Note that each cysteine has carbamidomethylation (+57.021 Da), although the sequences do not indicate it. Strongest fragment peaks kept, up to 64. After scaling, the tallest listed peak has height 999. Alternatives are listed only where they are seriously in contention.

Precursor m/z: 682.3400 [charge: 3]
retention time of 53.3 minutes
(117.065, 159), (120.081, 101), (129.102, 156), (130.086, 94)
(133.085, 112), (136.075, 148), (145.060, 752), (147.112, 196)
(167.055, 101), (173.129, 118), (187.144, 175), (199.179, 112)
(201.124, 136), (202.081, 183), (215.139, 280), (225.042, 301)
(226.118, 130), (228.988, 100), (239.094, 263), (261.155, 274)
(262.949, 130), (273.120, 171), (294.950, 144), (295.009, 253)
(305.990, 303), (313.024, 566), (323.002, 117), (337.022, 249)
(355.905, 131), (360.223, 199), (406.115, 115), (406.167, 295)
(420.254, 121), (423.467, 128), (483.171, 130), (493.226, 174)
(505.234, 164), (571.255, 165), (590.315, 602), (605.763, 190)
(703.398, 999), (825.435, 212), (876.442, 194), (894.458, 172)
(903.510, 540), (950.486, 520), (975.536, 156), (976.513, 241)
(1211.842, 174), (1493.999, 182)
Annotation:
y1 +K	147.11
y2 +N	261.16
y3 +V	360.22
y5 +TE	590.32
y6 +L	703.40
y8 +SL	903.51
y18^2	950.49
b2 +SG	145.06
b3 +G	202.08
b12^2	571.26
y1-18	129.10
y1-17	130.09
b13-18^2	605.76
a2	117.07
int(SL-28)	173.13
int(LT-28)	187.14
int(SL)	201.12
int(LT)	215.14
imm F	120.08
Interpretation: SGGGGDIHQGFQSLLTEVNK as its M+1 isotope, 0.90
Elemental formula: C87H138N26O31
Calculated monoisotopic mass: 2043.0021 Da
Explained intensity: 50%
Order not shown by the fragments: S1-G2, G4-Q12, S13-L14, T16-E17

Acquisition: The sample was prepared from Homo sapiens. The digestion used trypsin. Fragmentation type: HCD.